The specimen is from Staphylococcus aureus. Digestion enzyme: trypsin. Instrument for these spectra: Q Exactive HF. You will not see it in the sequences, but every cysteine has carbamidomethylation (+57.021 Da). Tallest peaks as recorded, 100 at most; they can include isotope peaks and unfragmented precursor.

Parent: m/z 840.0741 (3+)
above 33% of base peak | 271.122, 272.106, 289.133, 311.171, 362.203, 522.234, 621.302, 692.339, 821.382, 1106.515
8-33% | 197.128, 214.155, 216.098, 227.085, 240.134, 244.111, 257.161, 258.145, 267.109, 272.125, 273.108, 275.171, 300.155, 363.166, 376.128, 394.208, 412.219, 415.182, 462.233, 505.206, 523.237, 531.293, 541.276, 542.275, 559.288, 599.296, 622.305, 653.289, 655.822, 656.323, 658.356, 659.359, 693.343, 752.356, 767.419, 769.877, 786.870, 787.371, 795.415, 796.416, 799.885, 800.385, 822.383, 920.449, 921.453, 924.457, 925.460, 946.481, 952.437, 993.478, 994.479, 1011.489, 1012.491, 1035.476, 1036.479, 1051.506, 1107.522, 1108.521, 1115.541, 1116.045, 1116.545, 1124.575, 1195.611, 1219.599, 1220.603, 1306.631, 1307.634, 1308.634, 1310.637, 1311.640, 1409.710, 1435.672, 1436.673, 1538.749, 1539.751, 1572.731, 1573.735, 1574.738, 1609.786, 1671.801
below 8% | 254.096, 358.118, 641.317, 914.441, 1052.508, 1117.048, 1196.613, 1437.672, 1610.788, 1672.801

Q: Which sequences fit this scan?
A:
- CKPVNTFVHESLADVQ(+0.98)AVCSQK (99%)

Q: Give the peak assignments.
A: b2-H2O+ (271.122) | y4+ (522.234) | b2-NH3+ (272.106) | b2+ (289.133) | y6+ (692.339) | y10+ (1106.515) | y3+ (362.203) | y7+ (821.382) | int(PVN) (311.171) | y5+ (621.302) | y8+ (920.449) | y12+ (1306.631) | y9+ (1035.476) | y14+ (1572.731) | y10+ iso1 (1107.522) | int(PV) (197.128) | int(PVNTF) (559.288) | int(PVNTFV) (658.356) | int(PVNT) (412.219) | y14+ iso1 (1573.735) | y20++ (1115.541) | y2-NH3+ (258.145) | y20++ iso1 (1116.045) | y4+ iso1 (523.237) | y12+ iso1 (1307.634) | y13+ (1435.672) | int(HE) (267.109) | b8+ (946.481) | y6+ iso1 (693.343) | y8+ iso1 (921.453) | y20++ iso2 (1116.545) | y9+ iso1 (1036.479) | y13+ iso1 (1436.673) | int(NT) (216.098) | y7+ iso1 (822.383) | b14++ iso1 (800.385) | y11+ (1219.599) | int(ADVQ(+0.98)) (415.182) | b5++ (300.155) | y2-H2O+ (257.161) | y14+ iso2 (1574.738) | b14++ (799.885) | b2-H2O+ iso1 (272.125) | y2+ (275.171) | int(CSQ) (376.128) | int(NTF) (363.166) | y4-NH3+ (505.206) | y14++ (786.870) | y5+ iso1 (622.305) | y10+ iso2 (1108.521) | y12+ iso2 (1308.634) | int(VNTF) (462.233) | int(PVNTFV) iso1 (659.359) | y15+ (1671.801) | b5+ (599.296) | y11+ iso1 (1220.603) | b2-NH3+ iso1 (273.108) | y14++ iso1 (787.371) | int(CSQ-H2O) (358.118) | y20++ iso3 (1117.048) | y13+ iso2 (1437.672) | y15+ iso1 (1672.801)

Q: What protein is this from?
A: Ribonuclease pancreatic (RNASE1, P61823, Bos taurus), residues 66 to 87.

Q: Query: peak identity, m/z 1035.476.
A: The annotation at m/z 1035.476 is y9+, which stands for the last 9 residues (DVQAVCSQK), charge 1+.

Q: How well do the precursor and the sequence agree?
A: Theoretical m/z 840.0737; mass error +0.5 ppm.

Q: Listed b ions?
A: b2, b5, b8 and b14.